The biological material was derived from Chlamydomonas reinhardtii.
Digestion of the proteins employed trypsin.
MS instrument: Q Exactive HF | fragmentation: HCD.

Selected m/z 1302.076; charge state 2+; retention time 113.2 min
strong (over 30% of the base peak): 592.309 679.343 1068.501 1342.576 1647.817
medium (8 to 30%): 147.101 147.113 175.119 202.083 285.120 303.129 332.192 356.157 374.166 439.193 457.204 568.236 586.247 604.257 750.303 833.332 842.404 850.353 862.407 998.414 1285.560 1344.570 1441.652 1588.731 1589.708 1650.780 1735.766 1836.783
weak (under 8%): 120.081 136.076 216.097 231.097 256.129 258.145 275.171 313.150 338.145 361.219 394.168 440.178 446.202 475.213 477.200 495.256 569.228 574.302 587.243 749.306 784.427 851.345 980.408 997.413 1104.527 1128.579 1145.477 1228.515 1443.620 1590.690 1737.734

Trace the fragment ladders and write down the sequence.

Precursor at m/z 1302.076 and 2+, hence neutral mass 2602.137 Da.

The y-ion series, read from the C-terminus, with a start of 19.018 (water plus a proton):
y1 147.113: +128.095 = K
y2 275.171: +128.058 = Q
y3 332.192: +57.021 = G
y4 495.256: +163.064 = Y
y5 592.309: +97.053 = P
y6 679.343: +87.034 = S
y7 842.404: +163.061 = Y
y9 1068.501: +226.097 = possibly E + P (order not shown)
y10 1228.515: +160.014 = C(+57.02)
y? 1342.576: +114.061 = possibly N, or G + G
y? 1441.652: +99.076 = V
y? 1588.731: +147.079 = F
From the last y ion to the intact peptide (MH+): 1014.41 = an unread stretch

Stepping through the b ions from the N-terminus, beginning from a proton (1.007):
b2 202.083: +201.076 = possibly N + S (order not shown)
b3 303.129: +101.046 = T
b4 374.166: +71.037 = A
b5 475.213: +101.047 = T
b6 604.257: +129.044 = E

Between the cleavages of b 604.257 and y 1588.731, by the precursor mass: 411.16 = an unread stretch

These singly charged ions give only part of the sequence: [201.076 Da]TATE[411.16 Da]FV[114.061 Da]C[Carbamidomethyl][226.097 Da]YSPYGQK.

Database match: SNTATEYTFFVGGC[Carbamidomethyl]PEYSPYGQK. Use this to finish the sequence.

SN accounts for the 201.076 gap (calc. 201.075).
YTF accounts for the 411.16 gap (calc. 411.179).
GG accounts for the 114.061 gap (calc. 114.043).
PE accounts for the 226.097 gap (calc. 226.095).
Total: 2602.132 Da calculated, 2602.137 Da from the precursor.

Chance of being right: 99%
Ions assigned: F immonium 120.081; Y immonium 136.076; y1 147.113; b2 202.083; internal-NT 216.097; internal-TE 231.097; y2-17 258.145; y2 275.171; b3-18 285.120; b3 303.129; y3 332.192; b4-18 356.157; b4 374.166; internal-PYGQ 446.202; b5-18 457.204; b5 475.213; internal-PEYS 477.200; y4 495.256; b6-18 586.247; y5 592.309; b6 604.257; y6 679.343; b7-18 749.306; b7-17 750.303; y7 842.404; b8-18 850.353; b8-17 851.345; b9-18 997.413; b9-17 998.414; y9 1068.501; b10-17 1145.477; y10 1228.515; y11 1285.560; y12 1342.576; y13 1441.652; y14 1588.731; y15 1735.766